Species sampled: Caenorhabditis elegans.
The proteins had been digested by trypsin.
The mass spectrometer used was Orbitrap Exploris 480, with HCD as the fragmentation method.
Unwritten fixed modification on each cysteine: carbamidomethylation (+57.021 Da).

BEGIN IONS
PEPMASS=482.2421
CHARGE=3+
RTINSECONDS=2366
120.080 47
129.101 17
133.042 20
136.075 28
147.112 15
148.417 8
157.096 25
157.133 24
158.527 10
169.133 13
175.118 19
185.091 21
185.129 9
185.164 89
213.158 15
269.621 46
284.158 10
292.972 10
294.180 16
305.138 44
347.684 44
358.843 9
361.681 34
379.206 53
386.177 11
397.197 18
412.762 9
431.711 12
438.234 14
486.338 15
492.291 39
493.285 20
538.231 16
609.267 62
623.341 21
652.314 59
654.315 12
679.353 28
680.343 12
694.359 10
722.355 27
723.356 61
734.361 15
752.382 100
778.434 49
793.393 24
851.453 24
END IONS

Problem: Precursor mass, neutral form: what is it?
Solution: The m/z less the proton mass (1.00728), all multiplied by 3, is 1443.704 Da.

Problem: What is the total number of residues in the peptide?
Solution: Residues: 12.

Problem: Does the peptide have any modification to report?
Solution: No, there is none to report.

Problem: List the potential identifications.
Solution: HREDALACLFGR (confidence 99%)

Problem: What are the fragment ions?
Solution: immonium F (120.080); immonium C(cam) (133.042); int. AL-CO (157.133); y1 (175.118); int. AL (185.129); b4²⁺ (269.621); b5²⁺ (305.138); b6²⁺ (361.681); y3 (379.206); b7²⁺ (397.197); y4 (492.291); b4 (538.231); b5 (609.267); y5 (652.314); y11²⁺ (654.315); a6 (694.359); b6 (722.355); y6 (723.356); b7 (793.393)

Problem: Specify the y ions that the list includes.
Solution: y1, y3, y4, y5, y6 and y11.